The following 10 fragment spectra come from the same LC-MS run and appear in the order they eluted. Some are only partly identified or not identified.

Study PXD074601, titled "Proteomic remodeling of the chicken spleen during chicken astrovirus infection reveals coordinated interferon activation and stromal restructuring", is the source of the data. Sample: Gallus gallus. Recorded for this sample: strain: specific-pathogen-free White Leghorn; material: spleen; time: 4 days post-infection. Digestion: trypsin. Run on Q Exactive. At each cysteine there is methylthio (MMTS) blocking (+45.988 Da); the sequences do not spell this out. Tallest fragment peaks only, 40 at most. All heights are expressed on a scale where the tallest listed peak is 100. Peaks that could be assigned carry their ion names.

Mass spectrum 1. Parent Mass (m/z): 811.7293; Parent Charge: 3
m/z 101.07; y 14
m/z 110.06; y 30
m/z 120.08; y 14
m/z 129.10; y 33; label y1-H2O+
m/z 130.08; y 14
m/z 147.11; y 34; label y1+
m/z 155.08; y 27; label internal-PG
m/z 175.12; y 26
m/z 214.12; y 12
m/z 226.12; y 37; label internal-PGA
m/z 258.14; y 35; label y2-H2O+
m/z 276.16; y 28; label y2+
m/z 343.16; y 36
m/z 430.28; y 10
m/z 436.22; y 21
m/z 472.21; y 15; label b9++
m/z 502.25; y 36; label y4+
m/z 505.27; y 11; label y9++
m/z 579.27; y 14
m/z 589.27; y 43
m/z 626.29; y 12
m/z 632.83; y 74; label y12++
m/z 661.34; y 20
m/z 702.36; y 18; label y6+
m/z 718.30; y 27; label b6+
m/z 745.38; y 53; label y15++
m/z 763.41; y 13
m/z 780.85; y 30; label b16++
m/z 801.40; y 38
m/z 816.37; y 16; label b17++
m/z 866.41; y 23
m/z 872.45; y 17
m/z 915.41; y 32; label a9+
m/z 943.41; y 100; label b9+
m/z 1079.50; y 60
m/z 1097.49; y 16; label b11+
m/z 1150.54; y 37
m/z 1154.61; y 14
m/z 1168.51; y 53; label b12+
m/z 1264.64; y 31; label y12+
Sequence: TDRTDEPGAPGAPTGHAVLSPEEK picked at isotope +1 90%
Elemental formula: C102H162N30O39 | Calculated mass: 2431.1615 Da | Backbone bonds with an ion: 11 of 23 | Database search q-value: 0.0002 | Order not fixed by the main ion series: T1-E6, P7-A9, P10-G11, P13-G15, L19-S20, P21-E22

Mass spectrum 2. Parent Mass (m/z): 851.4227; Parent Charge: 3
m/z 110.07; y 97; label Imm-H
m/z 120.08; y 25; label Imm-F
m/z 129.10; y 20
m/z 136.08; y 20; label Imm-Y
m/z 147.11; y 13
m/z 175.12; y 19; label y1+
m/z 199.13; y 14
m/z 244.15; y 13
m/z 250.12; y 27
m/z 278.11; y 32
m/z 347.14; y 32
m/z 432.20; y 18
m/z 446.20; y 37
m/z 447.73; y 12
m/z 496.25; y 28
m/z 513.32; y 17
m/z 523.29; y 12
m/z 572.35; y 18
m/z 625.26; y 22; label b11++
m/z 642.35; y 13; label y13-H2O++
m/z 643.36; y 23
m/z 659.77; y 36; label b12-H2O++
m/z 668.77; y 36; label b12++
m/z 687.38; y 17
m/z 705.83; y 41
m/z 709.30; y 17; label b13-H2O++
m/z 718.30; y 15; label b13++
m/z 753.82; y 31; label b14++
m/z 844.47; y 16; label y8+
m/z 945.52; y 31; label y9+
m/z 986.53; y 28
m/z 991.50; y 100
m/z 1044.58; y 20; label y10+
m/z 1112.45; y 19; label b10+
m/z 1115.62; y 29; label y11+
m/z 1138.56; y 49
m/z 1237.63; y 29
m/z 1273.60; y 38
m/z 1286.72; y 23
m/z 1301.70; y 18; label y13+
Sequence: CSYRPTAEGTHSVAVTFGGTPIPR picked at isotope +2 90%
Elemental formula: C110H172N32O34S2 | Calculated mass: 2549.2155 Da | Backbone bonds with an ion: 8 of 23 | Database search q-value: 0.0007 | Order not fixed by the main ion series: C1-T10, F17-P23

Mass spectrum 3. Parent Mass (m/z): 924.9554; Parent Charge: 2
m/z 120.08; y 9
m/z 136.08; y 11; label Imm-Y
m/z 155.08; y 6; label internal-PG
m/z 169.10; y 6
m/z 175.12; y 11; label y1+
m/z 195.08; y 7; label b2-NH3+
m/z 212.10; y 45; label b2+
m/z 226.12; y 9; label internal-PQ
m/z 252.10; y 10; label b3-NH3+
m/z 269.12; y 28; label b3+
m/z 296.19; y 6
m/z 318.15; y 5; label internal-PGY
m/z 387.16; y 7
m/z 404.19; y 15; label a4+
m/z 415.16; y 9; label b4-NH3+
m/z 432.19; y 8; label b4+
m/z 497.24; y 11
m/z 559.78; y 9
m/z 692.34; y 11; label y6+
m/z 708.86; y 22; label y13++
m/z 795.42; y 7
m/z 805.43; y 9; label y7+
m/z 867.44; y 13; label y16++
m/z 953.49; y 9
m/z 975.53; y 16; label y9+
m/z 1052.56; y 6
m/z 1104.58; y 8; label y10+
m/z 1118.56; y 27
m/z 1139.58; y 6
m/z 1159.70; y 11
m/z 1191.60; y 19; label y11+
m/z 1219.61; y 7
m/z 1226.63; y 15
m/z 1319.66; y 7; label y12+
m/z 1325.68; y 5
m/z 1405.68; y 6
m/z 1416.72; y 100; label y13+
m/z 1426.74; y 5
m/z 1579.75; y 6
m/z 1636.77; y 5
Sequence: NPGYPQSEGLLGESMIR picked at isotope +1 99%
Elemental formula: C79H126N22O27S | Calculated mass: 1846.8883 Da | Backbone bonds with an ion: 11 of 16 | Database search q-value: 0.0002 | Order not fixed by the main ion series: G9-L10, G12-I16

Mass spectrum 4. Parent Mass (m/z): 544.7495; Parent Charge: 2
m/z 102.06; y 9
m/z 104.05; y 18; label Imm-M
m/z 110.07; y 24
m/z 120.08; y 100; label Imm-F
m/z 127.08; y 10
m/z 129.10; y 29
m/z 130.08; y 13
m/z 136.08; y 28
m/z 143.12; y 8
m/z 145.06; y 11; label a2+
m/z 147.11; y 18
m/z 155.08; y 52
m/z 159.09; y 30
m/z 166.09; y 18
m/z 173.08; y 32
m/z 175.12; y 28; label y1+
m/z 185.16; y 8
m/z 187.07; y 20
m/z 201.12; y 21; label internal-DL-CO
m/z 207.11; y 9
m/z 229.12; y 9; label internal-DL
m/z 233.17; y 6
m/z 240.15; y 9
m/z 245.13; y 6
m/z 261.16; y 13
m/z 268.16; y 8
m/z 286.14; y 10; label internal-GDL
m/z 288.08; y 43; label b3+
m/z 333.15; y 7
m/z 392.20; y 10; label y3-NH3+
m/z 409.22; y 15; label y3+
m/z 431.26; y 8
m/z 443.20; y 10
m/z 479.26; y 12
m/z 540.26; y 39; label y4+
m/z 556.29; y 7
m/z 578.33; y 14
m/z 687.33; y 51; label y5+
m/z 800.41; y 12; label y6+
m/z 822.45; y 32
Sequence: DGDLFMSFR picked at isotope +1 99%
Elemental formula: C48H70N12O15S | Calculated mass: 1086.4804 Da | Backbone bonds with an ion: 5 of 8 | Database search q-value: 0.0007 | Order not fixed by the main ion series: D1-D3, S7-F8

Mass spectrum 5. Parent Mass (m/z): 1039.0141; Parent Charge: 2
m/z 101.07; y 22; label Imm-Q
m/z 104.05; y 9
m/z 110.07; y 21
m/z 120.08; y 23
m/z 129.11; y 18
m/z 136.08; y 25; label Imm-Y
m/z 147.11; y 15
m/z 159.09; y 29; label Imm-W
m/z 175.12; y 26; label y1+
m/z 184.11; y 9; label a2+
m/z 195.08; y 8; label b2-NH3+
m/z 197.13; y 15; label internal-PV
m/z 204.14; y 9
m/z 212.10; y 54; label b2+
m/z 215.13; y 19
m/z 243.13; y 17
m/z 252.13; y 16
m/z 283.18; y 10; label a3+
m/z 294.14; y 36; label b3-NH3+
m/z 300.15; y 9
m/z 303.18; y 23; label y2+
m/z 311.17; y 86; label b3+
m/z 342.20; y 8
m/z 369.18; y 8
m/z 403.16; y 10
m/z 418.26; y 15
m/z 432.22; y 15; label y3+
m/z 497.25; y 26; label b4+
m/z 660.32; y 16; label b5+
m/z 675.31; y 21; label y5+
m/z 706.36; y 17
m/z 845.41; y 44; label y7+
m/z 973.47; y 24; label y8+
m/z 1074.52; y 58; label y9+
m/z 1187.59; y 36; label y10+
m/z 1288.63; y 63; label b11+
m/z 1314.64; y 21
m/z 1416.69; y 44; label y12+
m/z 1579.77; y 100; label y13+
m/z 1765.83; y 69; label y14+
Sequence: NPVWYQTLTQGLNEEQR picked at isotope +1 99%
Elemental formula: C91H138N26O30 | Calculated mass: 2075.0072 Da | Backbone bonds with an ion: 13 of 16 | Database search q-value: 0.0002 | Order not fixed by the main ion series: N1-P2, Q6-T7, N13-E14

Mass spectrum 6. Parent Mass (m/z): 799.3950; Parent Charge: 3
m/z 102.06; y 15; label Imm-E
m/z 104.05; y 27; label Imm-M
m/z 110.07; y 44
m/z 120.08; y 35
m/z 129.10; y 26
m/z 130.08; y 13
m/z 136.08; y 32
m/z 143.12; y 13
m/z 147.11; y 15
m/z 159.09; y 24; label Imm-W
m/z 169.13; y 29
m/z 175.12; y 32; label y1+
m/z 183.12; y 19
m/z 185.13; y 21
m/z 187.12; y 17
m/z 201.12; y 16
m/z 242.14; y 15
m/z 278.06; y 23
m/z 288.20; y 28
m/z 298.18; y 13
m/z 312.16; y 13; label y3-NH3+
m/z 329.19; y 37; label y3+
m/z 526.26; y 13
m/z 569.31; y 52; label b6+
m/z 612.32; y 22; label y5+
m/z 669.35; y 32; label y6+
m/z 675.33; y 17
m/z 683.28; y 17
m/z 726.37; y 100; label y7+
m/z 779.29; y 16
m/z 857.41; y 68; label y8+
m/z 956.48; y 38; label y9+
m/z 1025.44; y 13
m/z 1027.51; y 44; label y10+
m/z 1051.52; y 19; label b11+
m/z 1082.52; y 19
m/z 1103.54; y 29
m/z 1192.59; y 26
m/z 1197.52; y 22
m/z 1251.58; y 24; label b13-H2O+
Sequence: LMGPGLPGQEAMSVAVMGGPWPGR picked at isotope +1 90%
Elemental formula: C105H167N29O29S3 | Calculated mass: 2394.1647 Da | Backbone bonds with an ion: 10 of 23 | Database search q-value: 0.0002 | Order not fixed by the main ion series: L1-L6, P7-A11, M12-V14, P20-W21, P22-G23

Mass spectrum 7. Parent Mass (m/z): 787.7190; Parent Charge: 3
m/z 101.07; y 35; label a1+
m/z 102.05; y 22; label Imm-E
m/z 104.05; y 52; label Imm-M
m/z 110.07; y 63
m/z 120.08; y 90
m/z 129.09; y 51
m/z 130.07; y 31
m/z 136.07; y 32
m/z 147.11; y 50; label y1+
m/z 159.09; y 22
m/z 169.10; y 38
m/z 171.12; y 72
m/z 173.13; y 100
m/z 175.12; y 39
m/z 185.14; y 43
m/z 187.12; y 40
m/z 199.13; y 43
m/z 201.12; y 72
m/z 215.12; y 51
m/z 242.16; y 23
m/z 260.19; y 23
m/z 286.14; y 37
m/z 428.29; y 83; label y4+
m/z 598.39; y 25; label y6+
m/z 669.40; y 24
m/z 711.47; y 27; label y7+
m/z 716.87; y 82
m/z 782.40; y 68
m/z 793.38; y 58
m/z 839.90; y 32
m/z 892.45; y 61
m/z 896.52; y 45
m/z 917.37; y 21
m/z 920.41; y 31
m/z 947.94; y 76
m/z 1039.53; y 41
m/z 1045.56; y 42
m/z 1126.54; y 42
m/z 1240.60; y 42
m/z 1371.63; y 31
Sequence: QDMEQAMTPTEMANALGLPALK picked at isotope +1 60%; something unlisted 40%

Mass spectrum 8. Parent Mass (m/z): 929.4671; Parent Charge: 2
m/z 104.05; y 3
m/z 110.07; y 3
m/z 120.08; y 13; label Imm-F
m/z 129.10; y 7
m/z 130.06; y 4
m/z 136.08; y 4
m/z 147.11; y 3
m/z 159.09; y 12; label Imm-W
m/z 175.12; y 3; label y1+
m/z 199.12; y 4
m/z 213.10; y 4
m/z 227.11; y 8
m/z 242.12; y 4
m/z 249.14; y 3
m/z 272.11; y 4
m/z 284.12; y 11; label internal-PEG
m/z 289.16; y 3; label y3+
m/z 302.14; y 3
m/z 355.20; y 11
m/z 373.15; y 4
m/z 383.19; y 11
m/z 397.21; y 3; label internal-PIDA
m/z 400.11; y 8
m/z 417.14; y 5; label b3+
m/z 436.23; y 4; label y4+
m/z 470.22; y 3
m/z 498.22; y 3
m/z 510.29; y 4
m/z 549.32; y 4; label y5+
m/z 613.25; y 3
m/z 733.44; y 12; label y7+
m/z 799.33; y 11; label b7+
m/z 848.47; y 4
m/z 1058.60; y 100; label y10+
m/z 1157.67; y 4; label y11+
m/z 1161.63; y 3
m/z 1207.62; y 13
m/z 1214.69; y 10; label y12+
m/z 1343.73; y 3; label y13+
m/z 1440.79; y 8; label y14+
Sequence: WDDPEGVPIDAIIFGGR picked at isotope +1 99%
Elemental formula: C85H125N21O26 | Calculated mass: 1855.9105 Da | Backbone bonds with an ion: 10 of 16 | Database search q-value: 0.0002 | Order not fixed by the main ion series: W1-D3, P8-D10, A11-I12

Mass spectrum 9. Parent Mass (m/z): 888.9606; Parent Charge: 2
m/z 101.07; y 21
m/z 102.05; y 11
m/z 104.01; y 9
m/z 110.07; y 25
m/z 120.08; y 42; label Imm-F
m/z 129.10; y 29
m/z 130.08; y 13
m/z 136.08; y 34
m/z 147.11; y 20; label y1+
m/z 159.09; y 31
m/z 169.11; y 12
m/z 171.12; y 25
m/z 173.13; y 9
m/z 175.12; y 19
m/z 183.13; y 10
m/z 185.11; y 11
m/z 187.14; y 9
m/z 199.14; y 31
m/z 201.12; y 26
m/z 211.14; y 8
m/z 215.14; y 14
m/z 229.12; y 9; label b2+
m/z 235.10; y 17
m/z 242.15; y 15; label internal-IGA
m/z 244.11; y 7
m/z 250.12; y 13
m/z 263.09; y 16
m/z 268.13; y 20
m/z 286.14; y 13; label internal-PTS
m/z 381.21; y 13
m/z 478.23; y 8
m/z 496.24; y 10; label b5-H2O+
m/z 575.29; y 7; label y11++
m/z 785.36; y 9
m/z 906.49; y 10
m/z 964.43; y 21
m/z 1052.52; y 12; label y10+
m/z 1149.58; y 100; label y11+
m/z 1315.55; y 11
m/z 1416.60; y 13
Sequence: DLPTSLPPGFTIGAICK picked at isotope +1 75%; something unlisted 25%

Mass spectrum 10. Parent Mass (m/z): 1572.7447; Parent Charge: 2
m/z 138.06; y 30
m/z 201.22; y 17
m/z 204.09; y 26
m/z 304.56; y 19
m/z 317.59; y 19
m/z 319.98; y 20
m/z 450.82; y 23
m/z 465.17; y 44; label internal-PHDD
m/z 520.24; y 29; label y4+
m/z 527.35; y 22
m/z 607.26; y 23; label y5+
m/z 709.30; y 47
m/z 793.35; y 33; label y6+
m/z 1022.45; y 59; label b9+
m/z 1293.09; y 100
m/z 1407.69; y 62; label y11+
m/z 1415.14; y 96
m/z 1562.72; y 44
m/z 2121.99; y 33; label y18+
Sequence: EALPFPHDDPSALMTNPQYIIWSPVCR picked at isotope +1 60%; something unlisted 40%